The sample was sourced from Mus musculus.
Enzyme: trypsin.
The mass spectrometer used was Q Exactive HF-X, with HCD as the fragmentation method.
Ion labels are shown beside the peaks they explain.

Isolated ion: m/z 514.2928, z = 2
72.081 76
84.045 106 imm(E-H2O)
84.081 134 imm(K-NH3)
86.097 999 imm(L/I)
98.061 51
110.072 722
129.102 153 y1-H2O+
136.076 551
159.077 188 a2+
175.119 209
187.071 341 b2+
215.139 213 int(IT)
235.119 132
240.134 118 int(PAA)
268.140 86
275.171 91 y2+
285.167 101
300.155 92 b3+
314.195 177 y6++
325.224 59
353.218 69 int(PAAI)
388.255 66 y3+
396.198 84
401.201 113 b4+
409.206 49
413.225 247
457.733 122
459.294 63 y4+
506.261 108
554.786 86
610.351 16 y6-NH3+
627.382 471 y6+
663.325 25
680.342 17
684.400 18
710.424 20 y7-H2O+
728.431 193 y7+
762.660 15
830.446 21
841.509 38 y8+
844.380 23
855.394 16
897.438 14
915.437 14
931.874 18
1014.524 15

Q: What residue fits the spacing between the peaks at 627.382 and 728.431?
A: The gap equals 101.049 and corresponds to threonine (T), which has a residue mass of 101.048.

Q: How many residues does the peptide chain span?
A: 10 residues.

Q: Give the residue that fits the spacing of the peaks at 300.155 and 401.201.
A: Observed difference: 101.046. Matching residue: threonine (T). Residue mass: 101.048.

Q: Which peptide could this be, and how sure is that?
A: GEITPAAIQK (99%)

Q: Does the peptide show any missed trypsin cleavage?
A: The peptide contains none.

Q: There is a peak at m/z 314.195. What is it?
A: The annotation at m/z 314.195 is y6++, which stands for the last 6 residues (PAAIQK), charge 2+.

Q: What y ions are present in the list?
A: y2, y3, y4, y6, y7 and y8.

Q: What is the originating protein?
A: Protein SSXT (Ss18, Q62280), residues 14 to 23 (other genes whose proteins hold it: 1).